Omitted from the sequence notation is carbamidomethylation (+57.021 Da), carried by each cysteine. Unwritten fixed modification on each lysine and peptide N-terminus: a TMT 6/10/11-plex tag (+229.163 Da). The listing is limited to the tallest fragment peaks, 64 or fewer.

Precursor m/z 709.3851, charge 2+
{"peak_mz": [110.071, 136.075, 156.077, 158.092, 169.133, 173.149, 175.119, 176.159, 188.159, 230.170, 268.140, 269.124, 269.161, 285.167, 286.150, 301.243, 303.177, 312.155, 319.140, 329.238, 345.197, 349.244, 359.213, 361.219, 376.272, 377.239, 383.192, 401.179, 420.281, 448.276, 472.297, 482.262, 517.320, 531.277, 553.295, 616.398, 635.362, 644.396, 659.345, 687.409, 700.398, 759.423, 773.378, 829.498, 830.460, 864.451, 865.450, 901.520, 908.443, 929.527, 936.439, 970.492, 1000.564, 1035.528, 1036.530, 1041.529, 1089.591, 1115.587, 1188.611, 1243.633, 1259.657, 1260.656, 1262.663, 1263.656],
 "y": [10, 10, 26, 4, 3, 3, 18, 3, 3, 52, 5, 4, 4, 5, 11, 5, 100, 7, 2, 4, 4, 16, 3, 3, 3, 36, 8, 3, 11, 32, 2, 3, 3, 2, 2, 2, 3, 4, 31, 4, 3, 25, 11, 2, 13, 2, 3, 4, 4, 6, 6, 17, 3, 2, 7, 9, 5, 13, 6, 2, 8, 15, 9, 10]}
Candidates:
- FAPVDAVADQR, confident
Elemental formula: C60[13C]4H101N16[15N]O19
Precursor mass error: -0.5 ppm
Matched intensity: 67%
Bond coverage: 9 of 10
Order not fixed by the main ion series: P3-V4
Peak labels: y1-NH3 = 158.092, y1 = 175.119, cleaved tag = 230.170, y2-H2O = 285.167, y2-NH3 = 286.150, y2 = 303.177, int. PVD = 312.155, a1 = 349.244, b1 = 377.239, int. APVD = 383.192, y3-NH3 = 401.179, a2 = 420.281, b2 = 448.276, int. PVDAV = 482.262, int. PVDAVA = 553.295, a4 = 616.398, b4 = 644.396, y6 = 659.345, b5 = 759.423, b6 = 830.460, b7 = 929.527, y9 = 970.492, b8 = 1000.564, y10 = 1041.529, b9 = 1115.587

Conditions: Organisms in this study: Homo sapiens and Mus musculus. Recorded for this sample: method: TMT isobaric labelling, high pH reversed-phase fractionation, nanoLC-MS/MS DDA; fraction: fraction 10. Protease: trypsin. Fragmentation type: HCD.